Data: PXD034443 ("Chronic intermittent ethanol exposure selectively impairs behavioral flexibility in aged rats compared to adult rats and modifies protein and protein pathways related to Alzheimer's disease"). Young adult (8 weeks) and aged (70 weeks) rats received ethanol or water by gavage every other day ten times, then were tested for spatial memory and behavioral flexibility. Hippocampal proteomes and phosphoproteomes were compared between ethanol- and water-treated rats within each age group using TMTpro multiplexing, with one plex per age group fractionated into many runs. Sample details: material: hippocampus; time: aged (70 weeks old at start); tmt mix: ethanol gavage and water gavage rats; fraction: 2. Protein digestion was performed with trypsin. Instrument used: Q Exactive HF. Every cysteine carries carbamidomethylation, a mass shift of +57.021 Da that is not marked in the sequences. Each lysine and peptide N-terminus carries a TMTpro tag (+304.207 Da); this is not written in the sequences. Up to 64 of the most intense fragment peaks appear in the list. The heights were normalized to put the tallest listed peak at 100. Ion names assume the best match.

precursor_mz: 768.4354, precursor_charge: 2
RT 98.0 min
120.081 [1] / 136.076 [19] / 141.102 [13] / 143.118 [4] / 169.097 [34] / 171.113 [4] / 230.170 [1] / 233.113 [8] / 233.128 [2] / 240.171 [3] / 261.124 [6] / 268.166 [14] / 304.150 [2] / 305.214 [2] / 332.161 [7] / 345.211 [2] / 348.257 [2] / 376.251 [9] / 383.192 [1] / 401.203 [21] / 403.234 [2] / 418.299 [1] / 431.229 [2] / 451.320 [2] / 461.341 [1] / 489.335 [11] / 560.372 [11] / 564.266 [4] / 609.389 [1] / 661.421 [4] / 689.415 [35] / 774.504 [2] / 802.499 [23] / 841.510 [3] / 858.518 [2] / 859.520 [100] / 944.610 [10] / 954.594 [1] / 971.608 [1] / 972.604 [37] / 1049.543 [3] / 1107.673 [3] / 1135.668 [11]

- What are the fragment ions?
  136.076 [imm(Y)] | 141.102 [internal PA-CO] | 143.118 [internal LG-CO] | 169.097 [internal PA] | 171.113 [internal LG] | 233.113 [y2+] | 233.128 [internal YP-CO] | 261.124 [internal YP] | 268.166 [internal PAV] | 304.150 [y3+] | 305.214 [tag ion] | 332.161 [internal YPA] | 348.257 [a1+] | 376.251 [b1+] | 383.192 [y4-H2O+] | 401.203 [y4+] | 431.229 [internal GIYP] | 461.341 [a2+] | 489.335 [b2+] | 560.372 [b3+] | 564.266 [y5+] | 661.421 [a4+] | 689.415 [b4+] | 774.504 [a5+] | 802.499 [b5+] | 841.510 [b6-H2O+] | 859.520 [b6+] | 944.610 [a7+] | 954.594 [b7-H2O+] | 972.604 [b7+] | 1107.673 [a8+] | 1135.668 [b8+]

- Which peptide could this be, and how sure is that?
  AIAELGIYPAVD
How sure: 99%
Runners-up: -

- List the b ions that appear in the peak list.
  b1, b2, b3, b4, b5, b6, b7 and b8.

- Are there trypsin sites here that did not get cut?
  None present.

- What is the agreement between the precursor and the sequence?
  The calculated m/z equals 768.4357; accordingly, the error equals -0.3 ppm.